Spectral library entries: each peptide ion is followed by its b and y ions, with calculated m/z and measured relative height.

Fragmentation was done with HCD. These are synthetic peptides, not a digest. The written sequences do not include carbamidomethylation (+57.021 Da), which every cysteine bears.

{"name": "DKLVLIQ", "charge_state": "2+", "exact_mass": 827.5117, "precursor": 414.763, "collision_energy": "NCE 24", "mass": [147.076,569.366,682.450,456.282,260.160,373.245,357.213,244.129,472.313,585.397], "relInt": [100.0,46.0,46.0,24.0,21.0,11.0,7.0,5.0,2.0,1.0], "ann": ["y1","b5","b6","b4","y2","y3","b3","b2","y4","y5"]}

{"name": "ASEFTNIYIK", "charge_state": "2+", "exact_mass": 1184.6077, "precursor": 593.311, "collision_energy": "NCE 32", "mass": [898.503,751.435,423.260,159.076,147.113,1027.546,650.387,260.197,536.344,288.119,1114.578,449.755,376.221,435.187,763.362,536.235,926.425], "relInt": [100.0,72.0,47.0,37.0,35.0,33.0,28.0,22.0,15.0,11.0,8.0,4.0,2.0,2.0,2.0,1.0,1.0], "ann": ["y7","y6","y3","b2","y1","y8","y5","y2","y4","b3","y9","y7^2","y6^2","b4","b7","b5","b8"]}

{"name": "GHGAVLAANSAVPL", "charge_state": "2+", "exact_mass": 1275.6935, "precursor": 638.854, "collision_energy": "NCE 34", "mass": [229.155,606.336,422.215,677.373,949.485,535.299,1048.553,439.728,323.146,791.416,878.448,195.088,328.223,339.190,396.212], "relInt": [100.0,9.0,8.0,8.0,8.0,7.0,7.0,5.0,3.0,3.0,3.0,2.0,2.0,2.0,2.0], "ann": ["y2","b7","b5","b8","b11","b6","b12","b10^2","b4","b9","b10","b2","y3","b8^2","b9^2"]}

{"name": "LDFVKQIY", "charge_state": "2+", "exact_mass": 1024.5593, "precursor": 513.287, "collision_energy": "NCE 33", "mass": [182.081,731.409,229.118,551.319,376.187,650.387,844.493,475.255,797.456,423.224,295.165,912.483,603.350,399.231,366.208], "relInt": [100.0,74.0,53.0,51.0,34.0,19.0,17.0,15.0,14.0,10.0,9.0,9.0,7.0,3.0,2.0], "ann": ["y1","b6","b2","y4","b3","y5","b7","b4","y6","y3","y2","y7","b5","y6^2","b6^2"]}

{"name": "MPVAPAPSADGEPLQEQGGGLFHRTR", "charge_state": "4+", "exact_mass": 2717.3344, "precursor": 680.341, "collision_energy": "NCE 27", "mass": [798.424,532.618,693.355,567.296,1123.509,891.456,629.326,948.969,749.897,500.775,564.805,751.381,994.466,937.445,175.119,399.206,822.418,862.945,656.661,718.023,1028.004,328.169,984.488,496.259,886.501], "relInt": [100.0,59.0,29.0,25.0,15.0,13.0,12.0,12.0,10.0,8.0,8.0,8.0,8.0,7.0,6.0,6.0,5.0,5.0,4.0,4.0,4.0,3.0,3.0,2.0,2.0], "ann": ["y14^2","y14^3","y12^2","b6","b12","y16^2","y11^2","y17^2","y13^2","y9^2","y10^2","b8","b11","b10","y1","b4","b9","y15^2","y18^3","y20^3","y19^2","b3","y18^2","b5","y7"]}

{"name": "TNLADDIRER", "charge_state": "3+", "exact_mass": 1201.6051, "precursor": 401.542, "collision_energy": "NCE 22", "mass": [494.265,437.723,287.177,551.286,402.204,216.098,344.690,329.182,175.119], "relInt": [100.0,53.0,39.0,32.0,30.0,23.0,8.0,4.0,2.0], "ann": ["y8^2","y7^2","y4^2","y9^2","y6^2","b2","y5^2","b3","y1"]}

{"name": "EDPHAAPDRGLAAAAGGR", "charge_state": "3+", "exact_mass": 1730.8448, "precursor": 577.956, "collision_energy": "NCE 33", "mass": [627.339,591.821,556.302,695.869,450.262,744.395,175.119,245.077,431.236,479.188,502.273,550.226,573.310,743.416,360.199,621.263], "relInt": [100.0,43.0,24.0,23.0,12.0,10.0,3.0,3.0,3.0,3.0,3.0,3.0,3.0,3.0,2.0,2.0], "ann": ["y14^2","y13^2","y12^2","y15^2","y10^2","y16^2","y1","b2","y5","b4","y6","b5","y7","y9","y4","b6"]}

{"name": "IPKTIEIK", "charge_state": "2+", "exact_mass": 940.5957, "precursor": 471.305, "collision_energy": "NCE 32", "mass": [414.763,603.371,828.519,731.466,260.197,682.413,147.113,366.237,502.324,211.144,389.239,440.287,339.239,795.497], "relInt": [100.0,36.0,36.0,28.0,26.0,19.0,14.0,6.0,6.0,5.0,4.0,3.0,2.0,2.0], "ann": ["y7^2","y5","y7","y6","y2","b6","y1","y6^2","y4","b2","y3","b4","b3","b7"]}

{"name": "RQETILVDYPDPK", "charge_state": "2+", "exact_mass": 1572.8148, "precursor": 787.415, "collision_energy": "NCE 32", "mass": [244.166,955.521,1330.664,619.309,1118.584,147.113,456.245,741.425,840.494,628.341,359.193,414.210,734.336,833.404,420.751,478.264], "relInt": [100.0,59.0,57.0,16.0,12.0,10.0,9.0,6.0,4.0,3.0,2.0,2.0,2.0,2.0,1.0,1.0], "ann": ["y2","b8","b11","y5","b9","y1","y4","b6","b7","b5","y3","b3","y6","y7","b7^2","b8^2"]}